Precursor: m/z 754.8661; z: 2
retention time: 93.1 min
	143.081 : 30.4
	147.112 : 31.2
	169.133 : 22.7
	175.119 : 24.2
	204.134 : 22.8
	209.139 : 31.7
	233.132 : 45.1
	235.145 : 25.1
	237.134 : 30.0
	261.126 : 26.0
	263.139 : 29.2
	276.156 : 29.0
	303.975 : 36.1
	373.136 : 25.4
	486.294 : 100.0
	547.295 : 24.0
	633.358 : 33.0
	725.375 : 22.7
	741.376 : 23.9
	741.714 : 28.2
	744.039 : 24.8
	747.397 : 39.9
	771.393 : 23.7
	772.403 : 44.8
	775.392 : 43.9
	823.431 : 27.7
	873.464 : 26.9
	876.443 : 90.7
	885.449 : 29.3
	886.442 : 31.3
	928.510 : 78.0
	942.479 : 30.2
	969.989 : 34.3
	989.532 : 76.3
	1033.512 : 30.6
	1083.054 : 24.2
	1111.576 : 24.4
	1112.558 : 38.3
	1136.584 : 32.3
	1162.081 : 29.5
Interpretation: AADDFLENFPLEK [confident]
PTMs: none
Formula: C69H101N15O23
Precursor error: -1.2 ppm
Cleavages seen: 9 of 12
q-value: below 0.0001
Identified fragments: b2 143.081, y1 147.112, y2 276.156, b4 373.136, y4 486.294, y5 633.358, y6 747.397, y7 876.443, y8 989.532, y9 1136.584

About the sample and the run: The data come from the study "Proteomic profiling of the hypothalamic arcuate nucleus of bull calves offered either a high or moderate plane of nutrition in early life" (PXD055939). The sample comes from Bos taurus. Conditions of this sample: material: hypothalamic arcuate nucleus. The peptides result from digestion with trypsin. How were the spectra acquired? On Q Exactive HF, using HCD.